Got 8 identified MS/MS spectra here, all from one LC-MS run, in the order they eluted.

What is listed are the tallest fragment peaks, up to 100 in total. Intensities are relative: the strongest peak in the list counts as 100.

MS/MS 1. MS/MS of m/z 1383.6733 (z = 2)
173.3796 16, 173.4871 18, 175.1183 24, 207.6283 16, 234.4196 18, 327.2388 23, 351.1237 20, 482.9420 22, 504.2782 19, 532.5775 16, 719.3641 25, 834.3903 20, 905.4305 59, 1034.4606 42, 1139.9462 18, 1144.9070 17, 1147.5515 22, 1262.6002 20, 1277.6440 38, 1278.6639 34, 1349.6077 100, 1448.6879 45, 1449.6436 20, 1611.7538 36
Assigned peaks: 175.1183 (y1 +R); 504.2782 (y4 +TVE); 719.3641 (y6 +NT); 834.3903 (y7 +D); 905.4305 (y8 +A); 1034.4606 (y9 +E); 1147.5515 (y10 +L); 1262.6002 (y11 +D); 1349.6077 (y12 +S); 1448.6879 (y13 +V); 1611.7538 (y14 +Y)
Ranked matches:
  VVGVQQGTTGDLYVSDLEADNTTVER - 0.90
Mass error: -1.3 ppm
Cleavages seen: 11 of 25
Organism: [Clostridium] asparagiforme

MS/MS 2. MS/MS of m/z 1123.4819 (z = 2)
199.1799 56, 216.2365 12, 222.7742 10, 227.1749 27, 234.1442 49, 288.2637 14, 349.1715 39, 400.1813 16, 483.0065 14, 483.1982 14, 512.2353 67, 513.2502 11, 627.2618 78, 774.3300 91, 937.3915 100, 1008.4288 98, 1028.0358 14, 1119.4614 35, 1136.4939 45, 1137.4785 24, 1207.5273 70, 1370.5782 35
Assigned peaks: 234.1442 (y2 +SK); 349.1715 (y3 +D); 512.2353 (y4 +Y); 627.2618 (y5 +D); 774.3300 (y6 +F); 937.3915 (y7 +Y); 1008.4288 (y8 +A); 1136.4939 (y9 +Q); 1207.5273 (y10 +A); 1370.5782 (y11 +Y); 227.1749 (b2 +II); 1119.4614 (y9-17); 199.1799 (a2); 400.1813 (int. IGDN)
Ranked matches:
  IIGDNTDM[Oxidation]YAQAYFDYDSK - 0.99
Mass error: -1.3 ppm
Cleavages seen: 11 of 18

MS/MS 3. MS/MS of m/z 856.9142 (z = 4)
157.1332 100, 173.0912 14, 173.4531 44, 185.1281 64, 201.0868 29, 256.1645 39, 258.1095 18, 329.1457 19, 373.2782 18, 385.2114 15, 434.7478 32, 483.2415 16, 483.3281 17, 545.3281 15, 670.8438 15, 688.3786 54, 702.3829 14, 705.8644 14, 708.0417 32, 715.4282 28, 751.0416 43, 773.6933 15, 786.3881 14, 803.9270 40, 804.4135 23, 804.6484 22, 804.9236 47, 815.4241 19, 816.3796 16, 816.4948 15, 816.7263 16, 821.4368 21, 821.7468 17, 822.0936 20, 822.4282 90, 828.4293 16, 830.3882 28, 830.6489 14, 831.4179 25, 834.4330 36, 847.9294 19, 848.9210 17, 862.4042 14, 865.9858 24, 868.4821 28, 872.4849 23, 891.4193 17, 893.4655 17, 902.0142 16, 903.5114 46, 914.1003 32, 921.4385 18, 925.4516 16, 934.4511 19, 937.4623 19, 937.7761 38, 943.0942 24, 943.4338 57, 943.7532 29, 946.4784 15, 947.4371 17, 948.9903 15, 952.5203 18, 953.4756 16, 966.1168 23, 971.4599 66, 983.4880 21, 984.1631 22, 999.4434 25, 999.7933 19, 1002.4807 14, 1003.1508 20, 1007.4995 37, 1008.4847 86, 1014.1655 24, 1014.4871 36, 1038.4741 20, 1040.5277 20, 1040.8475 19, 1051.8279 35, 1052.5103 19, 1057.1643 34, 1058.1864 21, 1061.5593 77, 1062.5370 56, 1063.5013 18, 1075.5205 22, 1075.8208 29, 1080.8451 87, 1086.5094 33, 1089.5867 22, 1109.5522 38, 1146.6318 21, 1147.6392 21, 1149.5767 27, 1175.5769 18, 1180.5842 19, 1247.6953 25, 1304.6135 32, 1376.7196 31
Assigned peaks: 373.2782 (y3 +LLK); 545.3281 (y5 +GD); 715.4282 (y7 +GL); 816.4948 (y8 +T); 903.5114 (y9 +S); 1146.6318 (y12 +GSV); 1247.6953 (y13 +T); 1376.7196 (y14 +E); 834.4330 (y16(2+) +YK); 914.1003 (y25(3+)); 937.7761 (y26(3+) +A); 971.4599 (y27(3+) +T); 1014.1655 (y28(3+) +Q); 1057.1643 (y29(3+) +E); 1080.8451 (y30(3+) +A); 185.1281 (b2 +AL); 256.1645 (b3 +A); 385.2114 (b4 +E); 1007.4995 (y19-17(2+)); 1175.5769 (y22-18(2+)); 1304.6135 (y24-17(2+)); 157.1332 (a2); 329.1457 (int. AEQ); 1147.6392 (y12 M+1)
Ranked matches:
  ALAEQTADQEAHETFDYKETGSVSTGLGDLLK - 0.90
Mass error: -1.2 ppm
Cleavages seen: 15 of 31
Organism: Enterocloster hominis

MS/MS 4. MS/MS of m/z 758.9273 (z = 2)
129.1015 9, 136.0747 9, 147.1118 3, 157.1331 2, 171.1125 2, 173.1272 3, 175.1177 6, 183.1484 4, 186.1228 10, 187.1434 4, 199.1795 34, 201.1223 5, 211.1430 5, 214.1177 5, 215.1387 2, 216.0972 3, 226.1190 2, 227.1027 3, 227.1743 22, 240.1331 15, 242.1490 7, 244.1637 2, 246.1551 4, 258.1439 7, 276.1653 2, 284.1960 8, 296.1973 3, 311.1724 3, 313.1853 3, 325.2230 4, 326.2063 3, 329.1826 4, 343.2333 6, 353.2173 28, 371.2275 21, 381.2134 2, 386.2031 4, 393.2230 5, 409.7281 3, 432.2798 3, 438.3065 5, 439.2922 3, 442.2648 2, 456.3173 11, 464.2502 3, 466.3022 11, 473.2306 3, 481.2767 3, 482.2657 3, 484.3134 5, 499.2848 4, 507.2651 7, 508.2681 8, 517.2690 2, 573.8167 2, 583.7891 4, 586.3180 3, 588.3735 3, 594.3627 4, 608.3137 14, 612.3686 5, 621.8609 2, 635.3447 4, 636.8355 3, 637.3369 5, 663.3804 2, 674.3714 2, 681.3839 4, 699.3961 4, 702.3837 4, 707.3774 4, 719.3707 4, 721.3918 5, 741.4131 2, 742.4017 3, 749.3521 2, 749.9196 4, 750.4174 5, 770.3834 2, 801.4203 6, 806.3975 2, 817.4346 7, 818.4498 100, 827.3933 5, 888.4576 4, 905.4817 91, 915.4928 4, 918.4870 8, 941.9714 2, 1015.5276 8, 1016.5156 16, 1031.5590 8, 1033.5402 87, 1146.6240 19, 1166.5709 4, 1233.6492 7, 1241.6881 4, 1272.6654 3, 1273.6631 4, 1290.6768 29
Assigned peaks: 175.1177 (y1 +R); 246.1551 (y2 +A); 393.2230 (y3 +F); 507.2651 (y4 +N); 608.3137 (y5 +T); 721.3918 (y6 +I); 818.4498 (y7 +P); 409.7281 (y7(2+)); 905.4817 (y8 +S); 1033.5402 (y9 +Q); 517.2690 (y9(2+)); 1146.6240 (y10 +I); 573.8167 (y10(2+)); 1233.6492 (y11 +S); 1290.6768 (y12 +G); 702.3837 (y13(2+) +L); 227.1743 (b2 +LL); 284.1960 (b3 +G); 371.2275 (b4 +S); 484.3134 (b5 +I); 612.3686 (b6 +Q); 699.3961 (b7 +S); 801.4203 (y7-17); 888.4576 (y8-17); 1015.5276 (y9-18); 1016.5156 (y9-17); 508.2681 (y9-18(2+)); 1272.6654 (y12-18); 636.8355 (y12-18(2+)); 353.2173 (b4-18); 466.3022 (b5-18); 594.3627 (b6-18); 681.3839 (b7-18); 199.1795 (a2); 343.2333 (a4); 456.3173 (a5); 749.9196 (p-18(2+)); 750.4174 (p-17(2+)); 171.1125 (int. LG); 173.1272 (int. SI-28); 183.1484 (int. PI-28); 187.1434 (int. IT-28); 201.1223 (int. SI); 211.1430 (int. PI); 215.1387 (int. IT); 216.0972 (int. QS); 240.1331 (int. LGS-18); 242.1490 (int. IQ); 258.1439 (int. LGS); 311.1724 (int. SIQ-18); 329.1826 (int. SIQ); 386.2031 (int. GSIQ); 637.3369 (y12-18(2+) M+1); 1273.6631 (y12-18 M+1)
Ranked matches:
  LLGSIQSPITNFAR - 0.99
Mass error: -0.6 ppm
Cleavages seen: 13 of 13
Organism: [Clostridium] asparagiforme

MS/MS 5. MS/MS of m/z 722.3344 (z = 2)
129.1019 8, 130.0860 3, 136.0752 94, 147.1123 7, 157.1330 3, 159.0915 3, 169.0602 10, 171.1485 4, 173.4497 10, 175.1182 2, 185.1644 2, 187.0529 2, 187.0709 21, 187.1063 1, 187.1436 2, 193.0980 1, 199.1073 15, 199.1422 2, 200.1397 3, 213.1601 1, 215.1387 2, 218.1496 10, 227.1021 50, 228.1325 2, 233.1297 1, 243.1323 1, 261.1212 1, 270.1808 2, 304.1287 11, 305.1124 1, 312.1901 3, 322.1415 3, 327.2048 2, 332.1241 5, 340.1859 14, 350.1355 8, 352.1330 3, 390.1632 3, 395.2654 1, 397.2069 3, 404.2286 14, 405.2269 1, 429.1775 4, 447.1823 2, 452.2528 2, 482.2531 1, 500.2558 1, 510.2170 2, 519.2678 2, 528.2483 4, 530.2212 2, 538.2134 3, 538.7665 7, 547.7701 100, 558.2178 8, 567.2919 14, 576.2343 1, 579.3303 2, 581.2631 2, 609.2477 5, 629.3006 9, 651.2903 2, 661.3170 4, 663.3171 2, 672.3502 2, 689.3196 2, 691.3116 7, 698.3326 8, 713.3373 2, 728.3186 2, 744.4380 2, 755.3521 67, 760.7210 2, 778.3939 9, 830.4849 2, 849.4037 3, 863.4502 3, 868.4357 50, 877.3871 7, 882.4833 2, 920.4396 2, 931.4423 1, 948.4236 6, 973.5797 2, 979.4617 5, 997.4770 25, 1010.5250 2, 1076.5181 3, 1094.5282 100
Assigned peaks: 147.1123 (y1 +K); 218.1496 (y2 +A); 404.2286 (y3 +W); 567.2919 (y4 +Y); 698.3326 (y5 +M); 755.3521 (y6 +G); 868.4357 (y7 +I); 997.4770 (y8 +E); 1094.5282 (y9 +P); 547.7701 (y9(2+)); 629.3006 (y10(2+) +Y); 187.0709 (b2 +EG); 350.1355 (b3 +Y); 447.1823 (b4 +P); 576.2343 (b5 +E); 689.3196 (b6 +I); 129.1019 (y1-18); 130.0860 (y1-17); 200.1397 (y2-18); 979.4617 (y8-18); 1076.5181 (y9-18); 538.7665 (y9-18(2+)); 169.0602 (b2-18); 332.1241 (b3-18); 429.1775 (b4-18); 558.2178 (b5-18); 728.3186 (b7-18); 322.1415 (a3); 661.3170 (a6); 199.1073 (int. PE-28); 215.1387 (int. EI-28); 227.1021 (int. PE); 233.1297 (int. YP-28); 243.1323 (int. EI); 261.1212 (int. YP); 340.1859 (int. PEI); 352.1330 (int. GMY); 390.1632 (int. YPE); 397.2069 (int. PEIG); 528.2483 (int. PEIGM); 538.2134 (int. GMYW); 691.3116 (int. PEIGMY); 136.0752 (Imm-Y); 159.0915 (Imm-W)
Ranked matches:
  EGYPEIGMYWAK - 0.99
Mass error: +0.1 ppm
Cleavages seen: 10 of 11
Organism: Enterocloster citroniae

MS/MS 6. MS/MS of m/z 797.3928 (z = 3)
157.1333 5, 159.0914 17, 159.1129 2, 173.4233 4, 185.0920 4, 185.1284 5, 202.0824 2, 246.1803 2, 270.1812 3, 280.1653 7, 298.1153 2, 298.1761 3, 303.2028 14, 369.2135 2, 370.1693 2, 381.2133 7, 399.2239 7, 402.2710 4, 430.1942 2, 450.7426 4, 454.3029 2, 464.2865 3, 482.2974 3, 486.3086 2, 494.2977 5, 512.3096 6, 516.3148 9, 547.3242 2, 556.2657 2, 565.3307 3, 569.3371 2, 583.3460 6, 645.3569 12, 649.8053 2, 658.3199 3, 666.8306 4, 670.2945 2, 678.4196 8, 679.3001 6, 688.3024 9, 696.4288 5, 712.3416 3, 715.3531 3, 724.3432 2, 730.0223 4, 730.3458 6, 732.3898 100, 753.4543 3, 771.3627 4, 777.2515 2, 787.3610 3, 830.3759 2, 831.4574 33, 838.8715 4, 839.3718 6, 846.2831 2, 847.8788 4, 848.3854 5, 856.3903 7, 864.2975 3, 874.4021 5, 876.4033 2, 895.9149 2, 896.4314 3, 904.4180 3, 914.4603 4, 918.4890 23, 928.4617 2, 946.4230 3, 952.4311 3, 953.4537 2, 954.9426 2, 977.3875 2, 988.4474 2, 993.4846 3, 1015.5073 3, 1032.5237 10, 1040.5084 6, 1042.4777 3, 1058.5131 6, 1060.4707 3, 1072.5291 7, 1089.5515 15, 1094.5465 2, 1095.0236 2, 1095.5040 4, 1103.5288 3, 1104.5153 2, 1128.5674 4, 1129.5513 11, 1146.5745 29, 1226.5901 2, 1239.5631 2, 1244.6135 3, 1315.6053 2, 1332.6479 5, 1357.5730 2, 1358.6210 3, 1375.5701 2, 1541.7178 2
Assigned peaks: 246.1803 (y2 +VK); 303.2028 (y3 +G); 402.2710 (y4 +V); 516.3148 (y5 +N); 645.3569 (y6 +E); 732.3898 (y7 +S); 831.4574 (y8 +V); 918.4890 (y9 +S); 1032.5237 (y10 +N); 1089.5515 (y11 +G); 1146.5745 (y12 +G); 1332.6479 (y13 +W); 666.8306 (y13(2+)); 847.8788 (y17(2+)); 904.4180 (y18(2+) +L); 954.9426 (y19(2+) +T); 1103.5288 (y22(2+) +PSL); 185.1284 (b2 +LA); 369.2135 (b4 +PS); 482.2974 (b5 +L); 583.3460 (b6 +T); 696.4288 (b7 +L); 753.4543 (b8 +G); 914.4603 (b9 +C[+58.0055]); 1058.5131 (b11 +GS); 450.7426 (y9-18(2+)); 1015.5073 (y10-17); 1072.5291 (y11-17); 1128.5674 (y12-18); 1129.5513 (y12-17); 658.3199 (y13-17(2+)); 730.3458 (y15-17(2+)); 838.8715 (y17-18(2+)); 946.4230 (y19-17(2+)); 464.2865 (b5-18); 565.3307 (b6-18); 678.4196 (b7-18); 1040.5084 (b11-18); 1226.5901 (b12-18); 1541.7178 (b16-18); 157.1333 (a2); 454.3029 (a5); 185.0920 (int. PS); 202.0824 (int. NS); 280.1653 (int. PSL-18); 298.1761 (int. PSL); 399.2239 (int. PSLT); 430.1942 (int. VSEN); 512.3096 (int. PSLTL); 159.0914 (Imm-W); 839.3718 (y17-18(2+) M+1); 848.3854 (y17(2+) M+1)
Ranked matches:
  LAPSLTLGC[+58.0055]GSWGGNSVSENVGVK - 0.90

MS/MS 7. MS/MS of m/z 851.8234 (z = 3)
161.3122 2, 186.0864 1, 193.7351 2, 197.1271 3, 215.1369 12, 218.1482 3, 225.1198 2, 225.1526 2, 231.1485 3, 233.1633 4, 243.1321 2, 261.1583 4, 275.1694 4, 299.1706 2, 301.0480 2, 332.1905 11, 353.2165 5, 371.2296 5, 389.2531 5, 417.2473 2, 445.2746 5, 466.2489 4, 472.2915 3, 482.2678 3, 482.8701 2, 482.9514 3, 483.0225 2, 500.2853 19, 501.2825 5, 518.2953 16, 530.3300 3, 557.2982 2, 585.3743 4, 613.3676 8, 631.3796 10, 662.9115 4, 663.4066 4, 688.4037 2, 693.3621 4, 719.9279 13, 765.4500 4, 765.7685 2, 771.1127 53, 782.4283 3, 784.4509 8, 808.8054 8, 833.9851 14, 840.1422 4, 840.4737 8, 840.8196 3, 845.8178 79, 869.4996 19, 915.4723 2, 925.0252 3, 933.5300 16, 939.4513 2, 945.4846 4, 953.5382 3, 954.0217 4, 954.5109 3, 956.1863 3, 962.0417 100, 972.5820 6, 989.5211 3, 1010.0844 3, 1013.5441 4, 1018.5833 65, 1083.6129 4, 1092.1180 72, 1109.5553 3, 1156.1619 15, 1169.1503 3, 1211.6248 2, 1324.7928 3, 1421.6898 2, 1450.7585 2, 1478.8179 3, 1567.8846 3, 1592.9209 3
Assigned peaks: 218.1482 (y2 +AK); 275.1694 (y3 +G); 332.1905 (y4 +G); 445.2746 (y5 +L); 972.5820 (y10); 1324.7928 (y13 +PVR); 662.9115 (y13(2+)); 719.9279 (y14(2+) +N); 1567.8846 (y15 +E); 784.4509 (y15(2+)); 833.9851 (y16(2+) +V); 869.4996 (y17(2+) +A); 933.5300 (y18(2+) +Q); 962.0417 (y19(2+) +G); 1018.5833 (y20(2+) +L); 1092.1180 (y21(2+) +F); 1156.1619 (y22(2+) +K); 771.1127 (y22(3+)); 808.8054 (y23(3+) +I); 243.1321 (b2 +EI); 371.2296 (b3 +K); 518.2953 (b4 +F); 631.3796 (b5 +L); 688.4037 (b6 +G); 925.0252 (y18-17(2+)); 953.5382 (y19-17(2+)); 1010.0844 (y20-17(2+)); 1083.6129 (y21-17(2+)); 225.1198 (b2-18); 353.2165 (b3-18); 500.2853 (b4-18); 613.3676 (b5-18); 1211.6248 (b11-18); 782.4283 (b14-18(2+)); 954.0217 (b17-18(2+)); 954.5109 (b17-17(2+)); 215.1369 (a2); 845.8178 (p-18(3+)); 186.0864 (int. GQ); 197.1271 (int. PV); 233.1633 (int. FL-28); 261.1583 (int. FL); 299.1706 (int. LGQ); 389.2531 (int. IKF)
Ranked matches:
  EIKFLGQAVENPVRPFVAILGGAK - 0.99
Mass error: +0.2 ppm
Cleavages seen: 16 of 23

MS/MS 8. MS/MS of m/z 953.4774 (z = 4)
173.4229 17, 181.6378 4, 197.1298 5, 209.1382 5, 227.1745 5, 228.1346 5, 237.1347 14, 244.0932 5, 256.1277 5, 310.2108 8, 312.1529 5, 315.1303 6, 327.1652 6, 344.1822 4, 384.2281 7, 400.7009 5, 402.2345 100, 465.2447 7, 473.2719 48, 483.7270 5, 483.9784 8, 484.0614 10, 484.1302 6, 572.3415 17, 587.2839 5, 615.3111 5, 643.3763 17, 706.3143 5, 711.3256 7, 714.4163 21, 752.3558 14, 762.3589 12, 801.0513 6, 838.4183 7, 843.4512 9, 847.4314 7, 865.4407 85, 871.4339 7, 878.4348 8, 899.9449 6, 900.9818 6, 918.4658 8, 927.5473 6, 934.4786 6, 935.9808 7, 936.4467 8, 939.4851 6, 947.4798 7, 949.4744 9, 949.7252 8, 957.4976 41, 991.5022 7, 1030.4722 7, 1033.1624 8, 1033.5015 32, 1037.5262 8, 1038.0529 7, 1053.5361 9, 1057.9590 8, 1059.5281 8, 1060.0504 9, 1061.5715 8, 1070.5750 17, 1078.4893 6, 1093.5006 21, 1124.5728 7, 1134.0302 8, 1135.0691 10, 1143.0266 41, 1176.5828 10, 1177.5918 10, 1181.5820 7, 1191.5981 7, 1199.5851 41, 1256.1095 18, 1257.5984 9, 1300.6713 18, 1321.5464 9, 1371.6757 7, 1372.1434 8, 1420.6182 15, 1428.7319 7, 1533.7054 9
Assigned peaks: 402.2345 (y4); 473.2719 (y5 +A); 572.3415 (y6 +V); 643.3763 (y7 +A); 714.4163 (y8 +A); 843.4512 (y9 +E); 957.4976 (y10 +N); 1070.5750 (y11 +L); 1300.6713 (y13 +TE); 237.1347 (b2 +HV); 465.2447 (b4 +LD); 752.3558 (b7 +GTE); 865.4407 (b8 +I); 1061.5715 (b10 +PV); 1176.5828 (b11 +D); 1057.9590 (b19(2+)); 1093.5006 (b20(2+) +A); 1143.0266 (b21(2+) +V); 1199.5851 (b22(2+) +L); 1256.1095 (b23(2+) +I); 871.4339 (b24(3+) +T); 1033.1624 (b28(3+)); 384.2281 (y4-18); 228.1346 (y5-18(2+)); 939.4851 (y10-18); 847.4314 (b8-18); 1134.0302 (b21-18(2+)); 209.1382 (a2); 197.1298 (int. PV); 227.1745 (int. LI); 244.0932 (int. NE); 256.1277 (int. PGT); 310.2108 (int. IPV); 312.1529 (int. PVD); 315.1303 (int. NEA); 327.1652 (int. APGT); 344.1822 (int. TEI); 1177.5918 (b11 M+1)
Ranked matches:
  HVLDGTEIPVDWC[+58.0055]KGFSDGAVLITELNEAAVAPGTK - 0.90
Organism: Enterocloster citroniae

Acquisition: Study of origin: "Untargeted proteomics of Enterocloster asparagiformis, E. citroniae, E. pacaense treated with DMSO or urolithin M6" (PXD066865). The sample: material: cell lysate; treatment: vehicle (DMSO); time: 4 h. The digest was prepared with trypsin. Analysis was carried out on Orbitrap Fusion.